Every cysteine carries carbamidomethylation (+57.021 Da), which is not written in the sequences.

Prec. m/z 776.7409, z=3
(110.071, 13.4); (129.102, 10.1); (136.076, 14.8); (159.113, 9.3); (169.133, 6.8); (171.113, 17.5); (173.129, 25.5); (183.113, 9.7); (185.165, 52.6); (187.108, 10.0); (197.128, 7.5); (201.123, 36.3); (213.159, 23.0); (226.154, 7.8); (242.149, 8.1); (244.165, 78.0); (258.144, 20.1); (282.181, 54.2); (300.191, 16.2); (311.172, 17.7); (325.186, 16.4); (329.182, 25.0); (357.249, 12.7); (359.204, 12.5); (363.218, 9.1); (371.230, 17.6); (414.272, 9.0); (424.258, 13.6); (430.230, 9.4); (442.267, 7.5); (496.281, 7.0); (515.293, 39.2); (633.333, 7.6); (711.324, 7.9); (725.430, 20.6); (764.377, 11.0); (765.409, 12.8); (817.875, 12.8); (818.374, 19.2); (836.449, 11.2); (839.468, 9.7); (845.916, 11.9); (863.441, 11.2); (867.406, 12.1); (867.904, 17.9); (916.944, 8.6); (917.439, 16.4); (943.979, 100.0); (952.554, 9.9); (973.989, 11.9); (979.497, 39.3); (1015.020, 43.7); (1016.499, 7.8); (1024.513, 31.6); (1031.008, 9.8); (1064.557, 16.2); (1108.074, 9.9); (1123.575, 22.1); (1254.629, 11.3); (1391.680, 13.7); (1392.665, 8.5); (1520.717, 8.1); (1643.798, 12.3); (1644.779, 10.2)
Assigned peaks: {"244.165": "y(2)", "357.249": "y(3)", "765.409": "y(7)", "836.449": "y(8)", "1024.513": "y(10)", "1123.575": "y(11)", "1254.629": "y(12)", "1391.680": "y(13)", "1520.717": "y(14)", "845.916": "y(16)^2", "943.979": "y(18)^2", "979.497": "y(19)^2", "1015.020": "y(20)^2", "1064.557": "y(21)^2", "1108.074": "y(22)^2", "201.123": "b(2)", "300.191": "b(3)", "371.230": "b(4)", "442.267": "b(5)", "129.102": "y(1)-H2O", "226.154": "y(2)-H2O", "183.113": "b(2)-H2O", "282.181": "b(3)-H2O", "424.258": "b(5)-H2O", "173.129": "a(2)", "414.272": "a(5)", "159.113": "int(SV-CO)", "169.133": "int(PV-CO)", "171.113": "int(VA)", "187.108": "int(SV)", "197.128": "int(PV)", "242.149": "int(VAA)", "258.144": "int(SVA)", "325.186": "int(APVG)", "329.182": "int(SVAA)", "633.333": "int(PVGLEH)", "110.071": "H immonium", "136.076": "Y immonium"}
Hits:
  LSVAAPVGLEHMVGMASTGYLPK (confidence 0.99)
Chemical formula: C104H170N26O30S2 | Precursor error: -0.4 ppm | Share of listed intensity explained: 67% | Bond coverage: 15 of 22 | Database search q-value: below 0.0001 | Observed mass: 2327.201 Da | Order taken from the database: P6-V7, G8-L9, G14-M15, S17-Y20, P22-K23

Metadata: The sample was digested using trypsin. Mass spectrometer: Orbitrap Exploris 480. Fragmentation method: HCD.